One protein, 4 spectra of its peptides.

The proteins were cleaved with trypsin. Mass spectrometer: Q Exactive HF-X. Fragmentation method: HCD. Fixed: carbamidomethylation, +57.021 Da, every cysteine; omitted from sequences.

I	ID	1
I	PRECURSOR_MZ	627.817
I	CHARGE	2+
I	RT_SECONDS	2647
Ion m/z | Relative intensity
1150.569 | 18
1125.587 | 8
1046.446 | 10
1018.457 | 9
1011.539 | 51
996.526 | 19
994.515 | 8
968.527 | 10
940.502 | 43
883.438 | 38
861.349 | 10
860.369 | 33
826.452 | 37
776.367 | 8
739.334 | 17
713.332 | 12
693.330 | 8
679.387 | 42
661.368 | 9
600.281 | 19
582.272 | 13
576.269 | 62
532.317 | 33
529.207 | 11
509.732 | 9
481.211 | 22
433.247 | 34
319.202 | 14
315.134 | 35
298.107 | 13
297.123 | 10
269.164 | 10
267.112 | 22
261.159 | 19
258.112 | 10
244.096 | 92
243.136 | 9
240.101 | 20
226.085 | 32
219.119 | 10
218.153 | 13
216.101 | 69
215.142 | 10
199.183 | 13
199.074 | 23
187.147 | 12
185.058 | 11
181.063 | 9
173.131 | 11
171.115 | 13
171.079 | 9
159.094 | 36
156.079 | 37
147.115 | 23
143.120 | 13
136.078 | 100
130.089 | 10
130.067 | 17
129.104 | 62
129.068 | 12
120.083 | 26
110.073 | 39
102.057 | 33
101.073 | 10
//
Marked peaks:
147.115  y1 +K
218.153  y2 +A
319.202  y3 +T
433.247  y4 +N
532.317  y5 +V
679.387  y6 +F
826.452  y7 +F
940.502  y8 +N
1011.539  y9 +A
244.096  b2 +NE
315.134  b3 +A
129.104  y1-H2O
130.089  y1-NH3
994.515  y9-NH3
226.085  b2-H2O
297.123  b3-H2O
298.107  b3-NH3
216.101  a2
102.057  immonium E
120.083  immonium F
Candidates:
  NEANFFVNTAK - 99%

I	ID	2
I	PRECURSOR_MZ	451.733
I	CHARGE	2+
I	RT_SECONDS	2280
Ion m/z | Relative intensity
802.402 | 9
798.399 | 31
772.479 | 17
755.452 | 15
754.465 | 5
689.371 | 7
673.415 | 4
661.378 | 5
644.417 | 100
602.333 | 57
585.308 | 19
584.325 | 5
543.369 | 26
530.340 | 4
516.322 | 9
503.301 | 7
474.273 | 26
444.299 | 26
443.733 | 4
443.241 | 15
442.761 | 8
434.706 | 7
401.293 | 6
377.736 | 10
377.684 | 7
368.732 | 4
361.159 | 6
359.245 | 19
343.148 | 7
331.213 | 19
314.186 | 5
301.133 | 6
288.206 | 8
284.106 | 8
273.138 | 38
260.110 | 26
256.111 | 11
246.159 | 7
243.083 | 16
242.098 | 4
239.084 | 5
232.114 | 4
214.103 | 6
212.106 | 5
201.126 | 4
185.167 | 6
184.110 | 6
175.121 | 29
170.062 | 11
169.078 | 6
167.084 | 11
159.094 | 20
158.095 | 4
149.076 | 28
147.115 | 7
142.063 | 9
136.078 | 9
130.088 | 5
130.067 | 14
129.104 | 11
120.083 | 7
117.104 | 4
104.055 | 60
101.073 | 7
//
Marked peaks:
175.121  y1 +R
246.159  y2 +A
359.245  y3 +I
474.273  y4 +D
602.333  y5 +Q
301.133  b2 +NW
158.095  y1-NH3
584.325  y5-H2O
585.308  y5-NH3
284.106  b2-NH3
273.138  a2
101.073  immonium Q
159.094  immonium W
Candidates:
  NWQDIAR - 99%
Probable co-eluting peptide: MQTVIGVR (2+), giving b2 260.110, y3 331.213, b3 361.159, y4 444.299, y5 543.369, y6 644.417, y7 772.479

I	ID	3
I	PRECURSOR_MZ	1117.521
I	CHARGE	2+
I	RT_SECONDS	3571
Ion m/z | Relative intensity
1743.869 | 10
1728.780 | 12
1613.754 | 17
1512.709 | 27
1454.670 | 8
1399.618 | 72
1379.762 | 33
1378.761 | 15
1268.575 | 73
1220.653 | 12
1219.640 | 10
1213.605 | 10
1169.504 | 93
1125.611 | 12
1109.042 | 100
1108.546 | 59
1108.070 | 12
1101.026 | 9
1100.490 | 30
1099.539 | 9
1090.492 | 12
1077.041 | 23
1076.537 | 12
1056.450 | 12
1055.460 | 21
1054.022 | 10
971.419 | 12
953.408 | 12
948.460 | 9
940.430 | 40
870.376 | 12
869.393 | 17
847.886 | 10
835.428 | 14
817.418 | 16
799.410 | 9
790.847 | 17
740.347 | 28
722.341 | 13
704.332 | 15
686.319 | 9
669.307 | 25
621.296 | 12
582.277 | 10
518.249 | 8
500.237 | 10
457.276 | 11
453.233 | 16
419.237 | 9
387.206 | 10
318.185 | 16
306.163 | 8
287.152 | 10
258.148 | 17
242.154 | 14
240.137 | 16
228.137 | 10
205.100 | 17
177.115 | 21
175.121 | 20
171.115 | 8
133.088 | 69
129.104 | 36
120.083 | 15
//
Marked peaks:
175.121  y1 +R
306.163  y2 +M
453.233  y3 +F
582.277  y4 +E
669.307  y5 +S
740.347  y6 +A
869.393  y7 +E
940.430  y8 +A
1055.460  y9 +D
1169.504  y10 +N
1268.575  y11 +V
1399.618  y12 +M
1512.709  y13 +L
1613.754  y14 +T
1728.780  y15 +D
205.100  b2 +FG
318.185  b3 +L
621.296  b6 +STD
722.341  b7 +T
835.428  b8 +L
387.206  b4-H2O
704.332  b7-H2O
817.418  b8-H2O
948.460  b9-H2O
171.115  GL internal
240.137  GLS-H2O internal
258.148  GLS internal
120.083  immonium F
Candidates:
  FGLSTDTLMVNDAEASEFMR - 99%

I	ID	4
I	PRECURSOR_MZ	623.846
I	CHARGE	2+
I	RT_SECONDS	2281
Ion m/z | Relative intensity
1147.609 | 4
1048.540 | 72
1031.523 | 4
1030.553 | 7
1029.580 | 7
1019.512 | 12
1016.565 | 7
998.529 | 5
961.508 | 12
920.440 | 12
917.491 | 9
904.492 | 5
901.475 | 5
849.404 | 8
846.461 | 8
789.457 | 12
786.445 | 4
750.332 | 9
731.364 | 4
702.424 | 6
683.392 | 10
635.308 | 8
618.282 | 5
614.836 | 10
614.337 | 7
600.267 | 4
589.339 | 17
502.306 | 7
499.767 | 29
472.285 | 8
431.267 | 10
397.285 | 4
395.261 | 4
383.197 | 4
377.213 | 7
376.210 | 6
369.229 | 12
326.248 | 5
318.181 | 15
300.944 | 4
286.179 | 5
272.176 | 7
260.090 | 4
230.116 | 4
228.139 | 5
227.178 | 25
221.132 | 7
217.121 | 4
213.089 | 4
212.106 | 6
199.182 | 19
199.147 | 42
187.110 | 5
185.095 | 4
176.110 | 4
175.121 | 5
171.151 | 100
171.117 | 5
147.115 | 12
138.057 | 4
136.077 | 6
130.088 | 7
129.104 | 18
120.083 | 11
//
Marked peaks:
147.115  y1 +K
318.181  y3 +GN
431.267  y4 +I
502.306  y5 +A
589.339  y6 +S
702.424  y7 +L
789.457  y8 +S
904.492  y9 +D
961.508  y10 +G
1048.540  y11 +S
1147.609  y12 +V
199.147  b2 +VV
286.179  b3 +S
129.104  y1-H2O
130.088  y1-NH3
1031.523  y11-NH3
171.151  a2
614.836  precursor-H2O++
171.117  IG internal
187.110  VS internal
260.090  SGD internal
Candidates:
  VVSGDSLSAIGNK - 99%
Probable co-eluting peptide: QTVAYSNLPPR (2+), giving y1 175.121, b2 230.116, y2 272.176, y3 369.229, y6 683.392, y7 846.461, y8 917.491, y9 1016.565

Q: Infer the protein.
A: Uncharacterized protein (CKN69_01015, A0A7Z8D1Q5, Carnobacterium divergens).

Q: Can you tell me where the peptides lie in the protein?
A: NEANFFVNTAK (111-121), FGLSTDTLMVNDAEASEFMR (123-142), NWQDIAR (279-285), VVSGDSLSAIGNK (320-332).

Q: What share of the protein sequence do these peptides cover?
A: 12% of the sequence (51 out of 411 residues).